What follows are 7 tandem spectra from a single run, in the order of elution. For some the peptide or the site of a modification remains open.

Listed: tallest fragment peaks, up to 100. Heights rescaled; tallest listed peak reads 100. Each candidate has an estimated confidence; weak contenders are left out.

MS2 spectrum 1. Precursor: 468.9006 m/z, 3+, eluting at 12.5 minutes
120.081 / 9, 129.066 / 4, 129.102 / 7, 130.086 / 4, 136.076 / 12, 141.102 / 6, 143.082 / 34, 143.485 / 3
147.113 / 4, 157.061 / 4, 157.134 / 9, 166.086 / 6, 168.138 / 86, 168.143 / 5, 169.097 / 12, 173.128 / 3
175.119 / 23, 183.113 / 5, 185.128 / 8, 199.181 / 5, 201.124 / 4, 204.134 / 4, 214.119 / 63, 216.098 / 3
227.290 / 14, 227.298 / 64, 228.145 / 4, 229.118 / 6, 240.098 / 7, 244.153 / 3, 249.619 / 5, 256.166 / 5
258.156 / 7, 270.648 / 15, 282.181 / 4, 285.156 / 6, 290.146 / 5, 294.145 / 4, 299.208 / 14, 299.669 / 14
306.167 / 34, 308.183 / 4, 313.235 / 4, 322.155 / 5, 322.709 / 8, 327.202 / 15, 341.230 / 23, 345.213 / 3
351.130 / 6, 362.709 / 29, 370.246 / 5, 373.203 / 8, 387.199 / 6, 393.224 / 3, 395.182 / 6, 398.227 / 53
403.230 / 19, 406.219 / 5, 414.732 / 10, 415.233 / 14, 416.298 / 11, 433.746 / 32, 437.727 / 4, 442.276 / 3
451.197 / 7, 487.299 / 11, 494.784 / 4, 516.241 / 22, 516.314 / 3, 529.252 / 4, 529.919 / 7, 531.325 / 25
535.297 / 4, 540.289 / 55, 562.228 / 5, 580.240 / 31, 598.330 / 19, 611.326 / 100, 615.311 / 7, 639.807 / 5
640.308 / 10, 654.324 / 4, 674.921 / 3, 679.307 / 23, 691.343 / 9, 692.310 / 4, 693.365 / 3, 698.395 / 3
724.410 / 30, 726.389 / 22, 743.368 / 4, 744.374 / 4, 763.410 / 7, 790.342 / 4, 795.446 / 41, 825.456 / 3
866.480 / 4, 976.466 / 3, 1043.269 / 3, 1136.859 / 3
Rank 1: RALEQQVEEM[Oxidation]R [strong, 90%]
Modifications: oxidation on M10
Precursor mass error: -1.9 ppm
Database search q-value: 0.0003
Fragment assignments:
| m/z | ion |
|---|---|
| 175.12 | y1 |
| 228.15 | b2 |
| 258.16 | y2-CH4SO |
| 299.67 | b5++ |
| 313.24 | a3 |
| 322.16 | y2 |
| 341.23 | b3 |
| 387.20 | y3-CH4SO |
| 395.18 | y6-H2O++ |
| 451.20 | y3 |
| 516.24 | y4-CH4SO |
| 562.23 | y4-H2O |
| 580.24 | y4 |
| 598.33 | b5 |
| 615.31 | y5-CH4SO |
| 679.31 | y5 |
| 698.40 | a6 |
| 726.39 | b6 |
| 743.37 | y6-CH4SO |
| 790.34 | y6-NH3 |
| 825.46 | b7 |
Probably mixed in: AAALAHLDR [z=2] - b2 143.08, b3 214.12, y2 290.15, b4 327.20, y3 403.23, b6 535.30, y4 540.29, y5 611.33, y6 724.41, b8 763.41, y7 795.45, y8 866.48

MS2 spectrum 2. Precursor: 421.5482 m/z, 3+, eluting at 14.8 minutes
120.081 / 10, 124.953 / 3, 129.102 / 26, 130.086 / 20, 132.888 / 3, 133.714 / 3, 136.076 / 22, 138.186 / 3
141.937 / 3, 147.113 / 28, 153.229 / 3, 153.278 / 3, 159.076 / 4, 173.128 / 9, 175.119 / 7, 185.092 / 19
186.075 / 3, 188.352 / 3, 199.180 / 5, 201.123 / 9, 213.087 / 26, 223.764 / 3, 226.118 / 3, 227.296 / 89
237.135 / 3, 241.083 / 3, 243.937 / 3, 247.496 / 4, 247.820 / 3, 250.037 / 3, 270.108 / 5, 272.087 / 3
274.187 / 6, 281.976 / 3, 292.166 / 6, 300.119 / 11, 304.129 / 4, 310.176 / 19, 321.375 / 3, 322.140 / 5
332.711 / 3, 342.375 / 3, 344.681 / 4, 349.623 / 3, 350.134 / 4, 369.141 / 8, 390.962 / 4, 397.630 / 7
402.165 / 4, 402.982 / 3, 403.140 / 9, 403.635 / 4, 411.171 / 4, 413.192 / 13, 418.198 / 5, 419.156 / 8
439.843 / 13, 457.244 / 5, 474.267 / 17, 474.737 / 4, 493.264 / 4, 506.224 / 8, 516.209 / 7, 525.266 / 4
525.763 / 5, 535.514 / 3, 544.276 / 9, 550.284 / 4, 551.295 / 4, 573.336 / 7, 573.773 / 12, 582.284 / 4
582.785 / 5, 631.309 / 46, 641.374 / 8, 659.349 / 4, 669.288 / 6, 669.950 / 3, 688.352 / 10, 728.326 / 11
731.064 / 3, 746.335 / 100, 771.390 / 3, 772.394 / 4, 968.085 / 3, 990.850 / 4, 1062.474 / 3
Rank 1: VNTLM[Oxidation]HYNVR [strong, 90%]
Modifications: oxidation on M5
Precursor mass error: -0.8 ppm
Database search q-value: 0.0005
Fragment assignments:
| m/z | ion |
|---|---|
| 136.08 | Y immonium |
| 175.12 | y1 |
| 274.19 | y2 |
| 344.68 | y5++ |
| 418.20 | y6++ |
| 474.74 | y7++ |
| 493.26 | y8-CH4SO++ |
| 525.27 | y8++ |
| 525.76 | y8++ isotope |
| 550.28 | y9-CH4SO++ |
| 551.30 | y4 |
| 573.77 | y9-NH3++ |
| 582.28 | y9++ |
| 582.79 | y9++ isotope |
| 688.35 | y5 |
| 771.39 | y6-CH4SO |

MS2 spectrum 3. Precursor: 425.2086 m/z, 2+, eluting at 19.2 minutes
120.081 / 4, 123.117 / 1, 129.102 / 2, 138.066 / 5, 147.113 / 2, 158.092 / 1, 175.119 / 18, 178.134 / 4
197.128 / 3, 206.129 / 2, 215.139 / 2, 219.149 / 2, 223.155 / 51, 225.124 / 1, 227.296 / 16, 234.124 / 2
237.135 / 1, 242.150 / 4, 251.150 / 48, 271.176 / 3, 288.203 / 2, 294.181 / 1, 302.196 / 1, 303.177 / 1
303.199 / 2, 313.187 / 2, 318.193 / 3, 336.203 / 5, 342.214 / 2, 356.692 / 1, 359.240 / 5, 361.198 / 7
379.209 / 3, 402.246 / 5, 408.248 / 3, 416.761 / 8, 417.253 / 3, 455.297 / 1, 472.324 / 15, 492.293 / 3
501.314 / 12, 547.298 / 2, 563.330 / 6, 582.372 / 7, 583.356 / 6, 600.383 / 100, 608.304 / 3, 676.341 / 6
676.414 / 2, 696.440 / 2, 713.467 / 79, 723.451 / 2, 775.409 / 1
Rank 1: unidentified
Several fragments fit a peptide of similar m/z: HVVPNEVVVQR [z=3] - y1 175.12, b2 237.14, y2 303.18, b3 336.20, y3 402.25, y4 501.31, b5 547.30, y5 600.38, b6 676.34, b7 775.41

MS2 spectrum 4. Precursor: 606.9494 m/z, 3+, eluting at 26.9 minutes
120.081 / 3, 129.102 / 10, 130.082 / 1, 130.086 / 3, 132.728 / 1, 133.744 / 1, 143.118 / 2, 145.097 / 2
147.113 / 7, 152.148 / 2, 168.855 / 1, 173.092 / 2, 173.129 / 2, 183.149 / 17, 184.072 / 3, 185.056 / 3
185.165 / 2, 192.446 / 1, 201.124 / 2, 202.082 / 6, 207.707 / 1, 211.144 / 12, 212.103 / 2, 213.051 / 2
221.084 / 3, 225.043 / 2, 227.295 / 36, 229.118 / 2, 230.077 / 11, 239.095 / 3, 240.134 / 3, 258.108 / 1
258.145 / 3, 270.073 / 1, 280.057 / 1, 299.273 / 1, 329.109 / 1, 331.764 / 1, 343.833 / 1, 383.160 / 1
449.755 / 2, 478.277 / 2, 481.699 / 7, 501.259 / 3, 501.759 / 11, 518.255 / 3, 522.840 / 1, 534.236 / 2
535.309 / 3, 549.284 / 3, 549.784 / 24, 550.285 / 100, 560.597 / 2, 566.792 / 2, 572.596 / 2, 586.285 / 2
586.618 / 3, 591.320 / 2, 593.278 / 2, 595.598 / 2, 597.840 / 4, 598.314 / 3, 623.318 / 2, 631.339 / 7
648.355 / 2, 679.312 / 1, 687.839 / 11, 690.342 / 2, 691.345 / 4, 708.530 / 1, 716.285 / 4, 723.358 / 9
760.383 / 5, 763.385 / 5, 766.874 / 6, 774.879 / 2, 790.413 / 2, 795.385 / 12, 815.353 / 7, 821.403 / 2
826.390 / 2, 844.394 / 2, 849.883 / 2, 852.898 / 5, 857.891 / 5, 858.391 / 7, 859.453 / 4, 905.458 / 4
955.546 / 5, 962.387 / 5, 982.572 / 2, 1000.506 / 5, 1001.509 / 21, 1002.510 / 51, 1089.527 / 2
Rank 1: NDGSAERPYFM[Oxidation]SSTLK [very strong, 99%]
Modifications: oxidation on M11
Precursor mass error: +0.5 ppm
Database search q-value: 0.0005
Fragment assignments:
| m/z | ion |
|---|---|
| 120.08 | F immonium |
| 129.10 | y1-H2O |
| 130.09 | y1-NH3 |
| 147.11 | y1 |
| 202.08 | a2 |
| 213.05 | b2-NH3 |
| 230.08 | b2 |
| 270.07 | b3-NH3 |
| 535.31 | y5 |
| 591.32 | y10-CH4SO++ |
| 623.32 | y10++ |
| 687.84 | y11++ |
| 723.36 | y12++ |
| 763.39 | y14-CH4SO++ |
| 766.87 | y13++ |
| 795.39 | y14++ |
| 852.90 | y15++ |
| 1089.53 | y9 |
Probably mixed in: EERGDEVM[Oxidation]VELAENGK [z=3] - y5 518.26, y6 631.34, b6 716.29, y7 760.38, b7 815.35, y8 859.45, b8 962.39

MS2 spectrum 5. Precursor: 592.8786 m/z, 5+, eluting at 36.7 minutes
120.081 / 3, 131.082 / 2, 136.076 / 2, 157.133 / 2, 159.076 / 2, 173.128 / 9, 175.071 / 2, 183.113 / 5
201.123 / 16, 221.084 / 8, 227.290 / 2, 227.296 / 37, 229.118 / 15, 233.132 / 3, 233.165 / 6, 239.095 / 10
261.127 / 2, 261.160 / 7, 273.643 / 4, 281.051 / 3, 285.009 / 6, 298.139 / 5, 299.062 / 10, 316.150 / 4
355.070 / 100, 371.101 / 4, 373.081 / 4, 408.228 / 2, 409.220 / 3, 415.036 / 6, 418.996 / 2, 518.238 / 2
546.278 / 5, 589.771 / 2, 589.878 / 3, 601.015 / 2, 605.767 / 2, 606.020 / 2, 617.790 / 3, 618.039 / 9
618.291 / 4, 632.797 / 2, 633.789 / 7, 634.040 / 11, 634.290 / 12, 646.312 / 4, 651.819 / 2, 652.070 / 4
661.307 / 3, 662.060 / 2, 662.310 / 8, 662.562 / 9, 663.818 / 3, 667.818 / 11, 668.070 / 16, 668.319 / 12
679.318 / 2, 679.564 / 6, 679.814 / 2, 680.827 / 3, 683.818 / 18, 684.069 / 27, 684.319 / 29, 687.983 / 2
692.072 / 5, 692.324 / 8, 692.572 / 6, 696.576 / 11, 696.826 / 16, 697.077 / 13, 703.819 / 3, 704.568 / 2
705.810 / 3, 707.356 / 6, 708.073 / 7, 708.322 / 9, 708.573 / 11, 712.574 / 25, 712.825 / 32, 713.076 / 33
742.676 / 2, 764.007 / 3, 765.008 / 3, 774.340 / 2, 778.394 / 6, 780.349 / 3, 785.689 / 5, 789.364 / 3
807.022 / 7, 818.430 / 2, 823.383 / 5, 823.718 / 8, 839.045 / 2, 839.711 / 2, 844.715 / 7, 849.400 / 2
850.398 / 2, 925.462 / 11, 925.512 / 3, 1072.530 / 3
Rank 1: IDSLLENDRQQTHM[Oxidation]LDVM[Oxidation]QDHFSR [strong, 90%]
Modifications: oxidation on M14 and oxidation on M18
Precursor mass error: +0.5 ppm
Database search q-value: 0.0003
Fragment assignments:
| m/z | ion |
|---|---|
| 120.08 | F immonium |
| 201.12 | a2 |
| 229.12 | b2 |
| 273.64 | y4++ |
| 298.14 | b3-H2O |
| 316.15 | b3 |
| 409.22 | y3 |
| 518.24 | y8++ |
| 546.28 | y4 |
| 661.31 | y5 |
| 705.81 | y11++ |
| 707.36 | b12++ |
| 764.01 | y18+++ |
| 774.34 | y12++ |
| 789.36 | y6 |
| 807.02 | y19+++ |
| 844.72 | y20+++ |
| 849.40 | b14++ |

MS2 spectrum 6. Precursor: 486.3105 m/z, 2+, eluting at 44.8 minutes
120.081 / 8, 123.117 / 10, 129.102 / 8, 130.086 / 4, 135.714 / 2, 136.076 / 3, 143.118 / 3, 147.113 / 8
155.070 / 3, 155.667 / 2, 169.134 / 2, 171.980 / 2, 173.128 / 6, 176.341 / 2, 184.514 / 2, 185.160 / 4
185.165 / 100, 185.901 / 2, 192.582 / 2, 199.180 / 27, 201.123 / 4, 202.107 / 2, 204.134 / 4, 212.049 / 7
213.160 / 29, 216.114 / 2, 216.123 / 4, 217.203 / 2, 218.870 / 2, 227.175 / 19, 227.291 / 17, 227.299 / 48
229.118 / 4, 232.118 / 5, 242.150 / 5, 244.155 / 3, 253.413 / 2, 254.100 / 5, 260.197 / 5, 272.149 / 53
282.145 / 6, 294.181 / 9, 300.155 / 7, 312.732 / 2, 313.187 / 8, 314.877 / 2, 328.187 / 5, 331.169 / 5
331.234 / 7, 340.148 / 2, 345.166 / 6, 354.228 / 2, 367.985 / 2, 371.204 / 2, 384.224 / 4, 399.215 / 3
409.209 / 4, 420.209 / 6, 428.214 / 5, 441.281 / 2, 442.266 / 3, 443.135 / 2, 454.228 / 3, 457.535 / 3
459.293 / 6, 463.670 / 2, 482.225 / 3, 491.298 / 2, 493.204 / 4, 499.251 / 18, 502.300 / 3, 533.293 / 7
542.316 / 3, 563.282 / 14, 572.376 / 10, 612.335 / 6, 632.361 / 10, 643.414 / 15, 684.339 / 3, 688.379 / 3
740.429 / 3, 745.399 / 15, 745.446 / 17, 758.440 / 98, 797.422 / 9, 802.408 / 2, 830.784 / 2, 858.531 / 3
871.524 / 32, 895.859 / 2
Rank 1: ILIVITDGK [strong, 90%]
Modifications: none
Precursor mass error: +0.2 ppm
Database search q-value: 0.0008
Fragment assignments:
| m/z | ion |
|---|---|
| 129.10 | y1-H2O |
| 130.09 | y1-NH3 |
| 147.11 | y1 |
| 199.18 | a2 |
| 204.13 | y2 |
| 227.18 | b2 |
| 420.21 | y4 |
| 533.29 | y5 |
| 632.36 | y6 |
| 745.45 | y7 |
| 858.53 | y8 |

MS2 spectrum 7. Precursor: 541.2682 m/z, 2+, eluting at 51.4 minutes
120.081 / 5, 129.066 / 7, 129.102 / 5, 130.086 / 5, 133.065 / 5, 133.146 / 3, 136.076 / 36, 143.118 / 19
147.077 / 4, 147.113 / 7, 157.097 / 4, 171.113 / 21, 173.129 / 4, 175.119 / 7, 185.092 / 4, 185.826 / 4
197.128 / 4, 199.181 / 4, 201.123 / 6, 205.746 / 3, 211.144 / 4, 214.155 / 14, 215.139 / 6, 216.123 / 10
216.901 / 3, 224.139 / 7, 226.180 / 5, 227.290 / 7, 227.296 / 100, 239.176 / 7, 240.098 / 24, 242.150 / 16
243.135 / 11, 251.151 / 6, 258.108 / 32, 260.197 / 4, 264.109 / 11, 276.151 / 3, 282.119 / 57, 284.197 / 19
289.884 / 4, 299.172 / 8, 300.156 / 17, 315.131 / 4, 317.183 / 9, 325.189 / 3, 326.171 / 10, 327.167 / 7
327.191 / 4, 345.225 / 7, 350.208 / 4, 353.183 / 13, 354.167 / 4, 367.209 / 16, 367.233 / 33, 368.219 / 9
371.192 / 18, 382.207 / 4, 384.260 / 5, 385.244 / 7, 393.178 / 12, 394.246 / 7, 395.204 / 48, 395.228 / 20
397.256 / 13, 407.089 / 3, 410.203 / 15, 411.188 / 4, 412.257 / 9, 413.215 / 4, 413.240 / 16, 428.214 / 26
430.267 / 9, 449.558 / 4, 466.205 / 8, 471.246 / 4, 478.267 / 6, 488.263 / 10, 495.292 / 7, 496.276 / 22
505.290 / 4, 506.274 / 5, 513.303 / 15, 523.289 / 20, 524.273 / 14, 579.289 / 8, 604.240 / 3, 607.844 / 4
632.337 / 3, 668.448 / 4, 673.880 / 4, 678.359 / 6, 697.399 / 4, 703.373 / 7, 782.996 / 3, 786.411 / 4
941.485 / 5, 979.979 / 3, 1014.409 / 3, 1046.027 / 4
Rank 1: unidentified

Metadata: The sample derives from Homo sapiens. Peptides were generated by digestion with trypsin. MS instrument: Orbitrap Exploris 480 | fragmentation: HCD.